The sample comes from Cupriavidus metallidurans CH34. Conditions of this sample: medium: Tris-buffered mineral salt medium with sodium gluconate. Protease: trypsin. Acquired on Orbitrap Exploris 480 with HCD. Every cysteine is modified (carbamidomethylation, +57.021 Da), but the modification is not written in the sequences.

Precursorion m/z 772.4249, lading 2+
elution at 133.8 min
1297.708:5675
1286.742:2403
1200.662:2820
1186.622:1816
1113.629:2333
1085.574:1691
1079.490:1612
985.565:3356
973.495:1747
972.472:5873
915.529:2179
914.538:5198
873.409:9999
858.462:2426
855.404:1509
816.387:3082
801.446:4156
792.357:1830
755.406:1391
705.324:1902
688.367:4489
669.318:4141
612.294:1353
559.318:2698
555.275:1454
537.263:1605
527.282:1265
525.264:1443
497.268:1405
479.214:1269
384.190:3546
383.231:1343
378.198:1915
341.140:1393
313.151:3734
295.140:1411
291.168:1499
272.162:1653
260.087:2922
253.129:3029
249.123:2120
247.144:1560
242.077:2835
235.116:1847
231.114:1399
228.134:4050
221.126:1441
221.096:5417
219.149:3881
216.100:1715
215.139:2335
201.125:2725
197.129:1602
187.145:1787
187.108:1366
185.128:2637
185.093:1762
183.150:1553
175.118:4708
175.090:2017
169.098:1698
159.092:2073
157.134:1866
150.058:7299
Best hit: FVPSQALLEALAER, 99%
PTMs: none
Calculated mass: 1542.8406 Da
Precursor mass error: -3.5 ppm
Intensity explained: 30%
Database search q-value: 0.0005
Species: Cupriavidus metallidurans
Neutral mass: 1542.835 Da
Cleavage: one end was not made by the enzyme
Order taken from the database: F1-V2, A10-E13
Assigned peaks:
* 175.12 = y1
* 219.15 = a2
* 247.14 = b2
* 295.14 = internal-PSQ-H2O
* 313.15 = internal-PSQ
* 384.19 = internal-PSQA
* 497.27 = internal-PSQAL
* 559.32 = y5
* 688.37 = y6
* 801.45 = y7
* 914.54 = y8
* 985.57 = y9
* 1113.63 = y10
* 1200.66 = y11
* 1297.71 = y12